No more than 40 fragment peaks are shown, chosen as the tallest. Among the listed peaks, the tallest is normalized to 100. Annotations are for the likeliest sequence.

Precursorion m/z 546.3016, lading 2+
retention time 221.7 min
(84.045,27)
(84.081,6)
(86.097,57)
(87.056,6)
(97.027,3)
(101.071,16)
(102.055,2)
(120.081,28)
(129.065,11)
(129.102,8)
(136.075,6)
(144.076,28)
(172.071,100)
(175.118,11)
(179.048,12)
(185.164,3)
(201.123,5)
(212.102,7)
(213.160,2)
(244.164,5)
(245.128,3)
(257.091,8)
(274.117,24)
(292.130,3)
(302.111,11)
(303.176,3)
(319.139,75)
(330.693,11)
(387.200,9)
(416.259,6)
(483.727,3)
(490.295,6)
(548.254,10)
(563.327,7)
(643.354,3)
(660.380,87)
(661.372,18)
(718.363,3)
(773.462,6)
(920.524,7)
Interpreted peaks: 84.045: Imm-Q-NH3; 86.097: Imm-L/I; 101.071: Imm-Q; 120.081: Imm-F; 144.076: a(1); 172.071: b(1); 175.118: y(1); 245.128: internal PF; 302.111: b(2)-NH3; 303.176: y(2); 319.139: b(2); 330.693: y(5)++; 416.259: y(3); 563.327: y(4); 643.354: y(5)-NH3; 660.380: y(5); 773.462: y(6); 920.524: y(7)
Top candidate: [+43.0058]-QFLPFLQR (confidence 0.99)
Modifications: carbamylation on the N-terminus; Calculated mass: 1090.5924 Da; Mass error: -3.4 ppm; From protein: Staphylococcal nuclease domain-containing protein 1 (SND1, Q7KZF4); Protein positions: 516-523; Taxon: Homo sapiens; Precursor neutral mass: 1090.589 Da; Order taken from the database: none

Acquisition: Origin (species): Homo sapiens. Experimental condition: material: glioblastoma cell line cells. Ion dissociation was performed by HCD.